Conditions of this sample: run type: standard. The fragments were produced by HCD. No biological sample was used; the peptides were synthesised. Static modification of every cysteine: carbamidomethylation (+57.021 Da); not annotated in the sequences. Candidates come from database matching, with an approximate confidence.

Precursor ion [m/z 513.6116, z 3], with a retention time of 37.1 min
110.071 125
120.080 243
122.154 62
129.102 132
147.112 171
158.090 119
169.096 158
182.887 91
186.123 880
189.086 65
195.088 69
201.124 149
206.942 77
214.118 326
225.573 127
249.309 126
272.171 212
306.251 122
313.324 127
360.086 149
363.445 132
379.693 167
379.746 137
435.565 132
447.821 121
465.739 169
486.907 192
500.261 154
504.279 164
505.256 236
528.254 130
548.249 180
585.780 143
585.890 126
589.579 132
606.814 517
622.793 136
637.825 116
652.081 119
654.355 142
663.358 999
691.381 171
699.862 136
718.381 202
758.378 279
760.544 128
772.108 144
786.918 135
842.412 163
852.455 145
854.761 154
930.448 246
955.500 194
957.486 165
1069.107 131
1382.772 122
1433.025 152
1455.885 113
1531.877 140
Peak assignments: 110.071 [immonium H], 129.102 [y_1-18], 147.112 [y_1], 186.123 [a_2], 214.118 [b_2], 606.814 [y_11^2], 654.355 [y_12-18^2], 663.358 [y_12^2], 842.412 [y_7], 955.500 [y_8]
Candidate sequences:
#1 NVLSGIIDSHENLK (confidence 90%)
Elemental formula: C66H111N19O23 | Monoisotopic mass: 1537.8100 Da | Mass error: +1.9 ppm | Explained intensity: 34% | Order taken from the database: N1-V2, S4-I6, D8-L13